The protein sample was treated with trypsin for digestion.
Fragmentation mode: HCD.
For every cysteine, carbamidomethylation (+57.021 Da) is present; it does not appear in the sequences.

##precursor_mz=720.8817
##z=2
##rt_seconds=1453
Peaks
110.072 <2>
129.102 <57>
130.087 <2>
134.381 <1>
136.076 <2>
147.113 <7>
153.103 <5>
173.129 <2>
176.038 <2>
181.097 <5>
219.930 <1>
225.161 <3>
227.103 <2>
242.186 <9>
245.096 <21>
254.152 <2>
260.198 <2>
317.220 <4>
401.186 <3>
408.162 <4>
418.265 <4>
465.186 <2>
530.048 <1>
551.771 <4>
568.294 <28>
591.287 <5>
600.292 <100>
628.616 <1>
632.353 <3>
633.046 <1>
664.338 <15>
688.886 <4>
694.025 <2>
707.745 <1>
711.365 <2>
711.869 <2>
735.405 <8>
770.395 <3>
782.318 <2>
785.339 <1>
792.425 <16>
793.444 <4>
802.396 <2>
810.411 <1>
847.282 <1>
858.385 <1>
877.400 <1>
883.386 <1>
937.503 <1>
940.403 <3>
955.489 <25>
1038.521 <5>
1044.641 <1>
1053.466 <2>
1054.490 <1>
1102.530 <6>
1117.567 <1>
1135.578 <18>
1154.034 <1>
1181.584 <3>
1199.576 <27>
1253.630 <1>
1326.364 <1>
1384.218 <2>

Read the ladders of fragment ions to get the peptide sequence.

Precursor m/z = 720.8817, charge = 2+, neutral mass = 1439.749 Da.

The y ions, taken from the C-terminus, build up from water plus a proton (19.018):
y1 147.113: +128.095 = K
y2 260.198: +113.085 = L/I
y3 317.220: +57.022 = G
y4 418.265: +101.045 = T
y? 735.405: +317.140 = residues not identified by this step
y? 792.425: +57.020 = G
y? 955.489: +163.064 = Y
y? 1102.530: +147.041 = M(+15.99)
y? 1199.576: +97.046 = P
Mass difference, last y ion to MH+: 241.18 = possibly K + L/I (order not shown)

Putting the steps together: <gap 241.18>PM(ox)YG<gap 317.140>TGLK. This is not a full sequence. I and L are not distinguished.

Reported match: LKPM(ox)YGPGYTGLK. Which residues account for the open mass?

LK accounts for the 241.18 gap (calc. 241.179).
PGY accounts for the 317.140 gap (calc. 317.138).
Peptide mass: 1439.748 Da (calculated).

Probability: 99%
Peak annotations:
129.102 y(1)-H2O
130.087 y(1)-NH3
136.076 Y immonium
147.113 y(1)
225.161 b(2)-NH3
242.186 b(2)
245.096 internal-PM(ox)
260.198 y(2)
317.220 y(3)
408.162 internal-PM(ox)Y
418.265 y(4)
551.771 y(10)^2
568.294 y(11)-CH4SO^2
591.287 b(11)^2
600.292 y(11)^2
664.338 y(12)^2
688.886 precursor-CH4SO^2
735.405 y(7)
792.425 y(8)
955.489 y(9)
1038.521 y(10)-CH4SO
1102.530 y(10)
1117.567 b(11)-CH4SO
1135.578 y(11)-CH4SO
1199.576 y(11)